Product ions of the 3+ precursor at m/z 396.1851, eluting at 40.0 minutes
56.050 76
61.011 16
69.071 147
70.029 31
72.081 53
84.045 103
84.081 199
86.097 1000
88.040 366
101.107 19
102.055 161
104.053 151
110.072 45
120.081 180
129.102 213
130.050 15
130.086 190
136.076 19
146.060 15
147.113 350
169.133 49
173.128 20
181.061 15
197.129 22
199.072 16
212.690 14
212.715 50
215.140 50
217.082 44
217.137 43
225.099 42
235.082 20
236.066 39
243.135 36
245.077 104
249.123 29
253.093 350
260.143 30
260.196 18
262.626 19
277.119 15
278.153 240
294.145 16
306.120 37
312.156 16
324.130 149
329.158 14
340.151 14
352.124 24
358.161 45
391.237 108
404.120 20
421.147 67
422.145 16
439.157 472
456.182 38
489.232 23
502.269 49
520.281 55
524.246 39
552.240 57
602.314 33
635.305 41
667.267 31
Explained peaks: 147.11 y1 +K; 278.15 y2 +M; 391.24 y3 +L; 520.28 y4 +E; 635.31 y5 +D; 312.16 y8+++ +ADI; 253.09 b2 +DH; 324.13 b3 +A; 439.16 b4 +D; 552.24 b5 +I; 667.27 b6 +D; 129.10 y1-H2O; 130.09 y1-NH3; 260.14 y2-H2O; 502.27 y4-H2O; 235.08 b2-H2O; 306.12 b3-H2O; 421.15 b4-H2O; 88.04 a1; 225.10 a2; 524.25 a5; 215.14 internal EL-CO; 217.08 internal DE-CO; 243.14 internal EL; 245.08 internal DE; 340.15 internal IDE-H2O; 358.16 internal IDE; 84.05 imm. E-H2O; 84.08 imm. K-NH3; 86.10 imm. L/I; 101.11 imm. K; 102.06 imm. E; 104.05 imm. M; 110.07 imm. H
ID: DHADIDELMK
Probability correct: 0.99
Modifications: none
Error: -0.1 ppm
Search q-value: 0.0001
Protein match: ABC transporter ATP-binding protein (FTRO_0070210, A0A3F3HC81)
Location: 106-115
Residues whose order the peaks leave open: D1-H2

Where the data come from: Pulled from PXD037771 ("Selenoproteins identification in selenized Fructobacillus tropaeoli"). Organism of origin: Fructobacillus tropaeoli. The study examines how the lactic acid bacterium Fructobacillus tropaeoli CRL 2034 makes selenoproteins. Cells were grown with 0 or 5 ppm selenium, and their cell-free extracts were separated by size-exclusion chromatography with selenium detection by ICP-MS. The main selenium peak was then digested and analysed by shotgun proteomics. The sample: strain: CRL 2034; material: cell-free extract; medium: MRSf; time: 24 h growth; extract: size-exclusion chromatography selenium peak fraction, trypsin digest. Digestion enzyme: trypsin. Instrument: Q Exactive HF, HCD.